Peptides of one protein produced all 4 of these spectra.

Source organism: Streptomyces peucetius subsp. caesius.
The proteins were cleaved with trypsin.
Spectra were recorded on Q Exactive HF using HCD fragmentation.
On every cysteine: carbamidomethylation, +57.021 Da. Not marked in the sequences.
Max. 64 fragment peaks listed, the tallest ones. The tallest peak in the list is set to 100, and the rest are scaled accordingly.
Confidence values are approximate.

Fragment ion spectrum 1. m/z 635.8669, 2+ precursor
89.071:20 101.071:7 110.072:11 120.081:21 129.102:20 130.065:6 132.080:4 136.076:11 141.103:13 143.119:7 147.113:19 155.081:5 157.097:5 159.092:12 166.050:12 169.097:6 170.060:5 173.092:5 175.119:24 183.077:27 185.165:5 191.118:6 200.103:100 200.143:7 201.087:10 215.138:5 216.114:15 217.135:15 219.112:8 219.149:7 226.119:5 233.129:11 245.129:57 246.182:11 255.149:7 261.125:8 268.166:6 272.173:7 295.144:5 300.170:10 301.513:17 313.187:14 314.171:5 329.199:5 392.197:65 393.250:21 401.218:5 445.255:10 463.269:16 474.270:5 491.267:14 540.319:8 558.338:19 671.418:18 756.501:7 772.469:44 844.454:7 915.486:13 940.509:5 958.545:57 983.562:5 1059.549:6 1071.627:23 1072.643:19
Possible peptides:
1. AQIWTLIQAAR - secure, 99%
Fragment matches: 175.119 -> y1, 445.255 -> y4, 558.338 -> y5, 671.418 -> y6, 772.469 -> y7, 958.545 -> y8, 1071.627 -> y9, 200.103 -> b2, 313.187 -> b3, 300.170 -> y3-17, 183.077 -> b2-17, 401.218 -> int. IWT, 101.071 -> imm. Q, 159.092 -> imm. W

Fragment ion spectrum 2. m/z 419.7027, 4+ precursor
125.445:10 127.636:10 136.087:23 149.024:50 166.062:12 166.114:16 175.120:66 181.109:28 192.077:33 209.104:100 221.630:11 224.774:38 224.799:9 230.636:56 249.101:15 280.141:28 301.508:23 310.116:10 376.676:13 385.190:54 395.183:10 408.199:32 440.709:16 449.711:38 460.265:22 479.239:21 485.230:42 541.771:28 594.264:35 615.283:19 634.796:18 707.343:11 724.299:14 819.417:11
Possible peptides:
1. AHAQADLAEHGDERR - secure, 99%
Fragment matches: 175.120 -> y1, 166.114 -> y2^2+, 460.265 -> y3, 230.636 -> y3^2+, 385.190 -> y6^2+, 449.711 -> y7^2+, 485.230 -> y8^2+, 541.771 -> y9^2+, 634.796 -> y11^2+, 209.104 -> b2, 280.141 -> b3, 408.199 -> b4, 479.239 -> b5, 594.264 -> b6, 707.343 -> b7, 221.630 -> y3-18^2+, 615.283 -> y5-17, 376.676 -> y6-17^2+, 440.709 -> y7-18^2+, 181.109 -> a2, 310.116 -> int. HGD

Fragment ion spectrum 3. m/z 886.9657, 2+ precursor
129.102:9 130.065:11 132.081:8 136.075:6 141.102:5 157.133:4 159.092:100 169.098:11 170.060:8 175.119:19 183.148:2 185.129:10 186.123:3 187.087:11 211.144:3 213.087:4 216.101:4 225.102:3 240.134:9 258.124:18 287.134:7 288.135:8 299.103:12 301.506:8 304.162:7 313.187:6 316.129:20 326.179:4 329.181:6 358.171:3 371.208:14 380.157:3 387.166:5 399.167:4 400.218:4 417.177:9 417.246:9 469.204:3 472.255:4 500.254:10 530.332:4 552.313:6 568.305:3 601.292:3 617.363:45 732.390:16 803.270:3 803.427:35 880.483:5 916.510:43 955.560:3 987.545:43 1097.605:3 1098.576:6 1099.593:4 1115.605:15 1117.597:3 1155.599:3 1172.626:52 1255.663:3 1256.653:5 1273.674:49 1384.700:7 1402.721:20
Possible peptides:
1. LAWETGQALADSLLER - secure, 99%
Fragment matches: 175.119 -> y1, 304.162 -> y2, 417.246 -> y3, 530.332 -> y4, 617.363 -> y5, 732.390 -> y6, 803.427 -> y7, 916.510 -> y8, 987.545 -> y9, 1115.605 -> y10, 1172.626 -> y11, 1273.674 -> y12, 1402.721 -> y13, 185.129 -> b2, 371.208 -> b3, 500.254 -> b4, 601.292 -> b5, 287.134 -> y2-17, 400.218 -> y3-17, 1097.605 -> y10-18, 1098.576 -> y10-17, 1155.599 -> y11-17, 1255.663 -> y12-18, 1256.653 -> y12-17, 1384.700 -> y13-18, 157.133 -> a2, 472.255 -> a4, 258.124 -> int. AW, 288.135 -> int. WE-28, 313.187 -> int. QAL, 316.129 -> int. WE, 358.171 -> int. TGQA, 387.166 -> int. AWE, 399.167 -> int. WET-18, 417.177 -> int. WET, 159.092 -> imm. W

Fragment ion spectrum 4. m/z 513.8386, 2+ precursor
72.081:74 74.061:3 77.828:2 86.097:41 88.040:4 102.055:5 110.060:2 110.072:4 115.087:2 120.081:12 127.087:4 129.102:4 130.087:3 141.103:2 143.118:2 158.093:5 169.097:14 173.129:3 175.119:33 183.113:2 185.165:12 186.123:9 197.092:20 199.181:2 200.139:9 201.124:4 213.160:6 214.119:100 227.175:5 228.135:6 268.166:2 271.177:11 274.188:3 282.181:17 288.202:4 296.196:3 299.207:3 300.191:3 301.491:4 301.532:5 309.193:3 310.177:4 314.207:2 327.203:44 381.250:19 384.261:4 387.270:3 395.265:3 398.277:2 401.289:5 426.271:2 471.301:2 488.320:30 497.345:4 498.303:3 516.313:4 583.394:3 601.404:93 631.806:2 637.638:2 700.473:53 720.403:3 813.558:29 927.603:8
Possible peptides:
1. VNLVLSILR - secure, 99%
Fragment matches: 175.119 -> y1, 288.202 -> y2, 401.289 -> y3, 488.320 -> y4, 601.404 -> y5, 700.473 -> y6, 813.558 -> y7, 927.603 -> y8, 214.119 -> b2, 327.203 -> b3, 426.271 -> b4, 158.093 -> y1-17, 271.177 -> y2-17, 384.261 -> y3-17, 583.394 -> y5-18, 398.277 -> y7-18^2+, 197.092 -> b2-17, 309.193 -> b3-18, 310.177 -> b3-17, 186.123 -> a2, 299.207 -> a3, 173.129 -> int. LS-28, 183.113 -> int. LS-18, 185.165 -> int. LV-28, 199.181 -> int. IL-28, 200.139 -> int. NL-28, 201.124 -> int. LS, 213.160 -> int. LV, 227.175 -> int. IL, 228.135 -> int. NL, 282.181 -> int. VLS-18, 296.196 -> int. LSI-18, 300.191 -> int. VLS, 314.207 -> int. LSI, 72.081 -> imm. V, 86.097 -> imm. L/I

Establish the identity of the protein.
Cobaltochelatase subunit CobN (cobN, A0ABY6I545).

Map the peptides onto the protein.
AQIWTLIQAAR (633-643), VNLVLSILR (695-703), LAWETGQALADSLLER (833-848), AHAQADLAEHGDERR (955-969).

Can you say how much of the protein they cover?
51 of 1212 residues (4%).